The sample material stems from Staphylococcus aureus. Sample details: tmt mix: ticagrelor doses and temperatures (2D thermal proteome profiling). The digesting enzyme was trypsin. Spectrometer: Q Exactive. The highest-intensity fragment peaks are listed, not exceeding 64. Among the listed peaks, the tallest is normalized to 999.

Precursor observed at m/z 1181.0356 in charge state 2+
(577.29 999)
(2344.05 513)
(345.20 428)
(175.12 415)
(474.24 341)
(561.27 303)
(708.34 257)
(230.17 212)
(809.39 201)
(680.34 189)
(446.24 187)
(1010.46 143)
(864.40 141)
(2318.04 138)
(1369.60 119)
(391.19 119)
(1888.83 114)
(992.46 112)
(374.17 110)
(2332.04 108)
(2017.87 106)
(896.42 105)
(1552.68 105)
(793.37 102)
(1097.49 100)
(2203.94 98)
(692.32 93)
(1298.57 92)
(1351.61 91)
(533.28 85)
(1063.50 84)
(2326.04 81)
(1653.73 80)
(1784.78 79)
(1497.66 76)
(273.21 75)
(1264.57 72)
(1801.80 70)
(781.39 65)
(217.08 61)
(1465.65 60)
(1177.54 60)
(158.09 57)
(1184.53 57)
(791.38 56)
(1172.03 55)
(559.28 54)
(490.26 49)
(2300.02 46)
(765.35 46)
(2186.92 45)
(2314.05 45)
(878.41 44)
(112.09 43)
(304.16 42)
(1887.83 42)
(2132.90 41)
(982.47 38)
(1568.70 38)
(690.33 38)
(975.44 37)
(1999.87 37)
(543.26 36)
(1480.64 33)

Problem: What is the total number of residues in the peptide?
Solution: It has 20 residues.

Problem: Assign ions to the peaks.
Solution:
175.12: y1 +R
304.16: y2 +E
391.19: y3 +S
490.26: y4 +V
577.29: y5 +S
692.32: y6 +D
793.37: y7 +T
864.40: y8 +A
992.46: y9 +Q
1063.50: y10 +A
1177.54: y11 +N
1264.57: y12 +S
1351.61: y13 +S
1465.65: y14 +N
1552.68: y15 +S
1653.73: y16 +T
1887.83: y18 +SF
345.20: b1 +[+229.1629]-D
474.24: b2 +E
561.27: b3 +S
708.34: b4 +F
809.39: b5 +T
896.42: b6 +S
1010.46: b7 +N
1097.49: b8 +S
1184.53: b9 +S
1298.57: b10 +N
1369.60: b11 +A
1497.66: b12 +Q
1568.70: b13 +A
1784.78: b15 +TD
158.09: y1-NH3
374.17: y3-NH3
559.28: y5-H2O
975.44: y9-NH3
543.26: b3-H2O
690.33: b4-H2O
791.38: b5-H2O
878.41: b6-H2O
1480.64: b12-NH3
446.24: a2
533.28: a3
680.34: a4
781.39: a5
982.47: a7
1172.03: prec-H2O^2+
217.08: ES internal
112.09: immonium R-NH3
230.17: whole tag

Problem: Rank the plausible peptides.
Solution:
1) [+229.1629]-DESFTSNSSNAQATDSVSER: 99%

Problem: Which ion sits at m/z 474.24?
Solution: At m/z 474.24 the ion is b2, which denotes the first 2 residues (DE), charge 1+.

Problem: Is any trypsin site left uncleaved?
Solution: The peptide contains none.

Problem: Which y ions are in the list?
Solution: y1, y2, y3, y4, y5, y6, y7, y8, y9, y10, y11, y12, y13, y14, y15, y16 and y18.

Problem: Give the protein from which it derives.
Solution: Cell division protein FtsZ (ftsZ, P0A031), residues 345 to 364 (not unique: other genes encoding it, 1).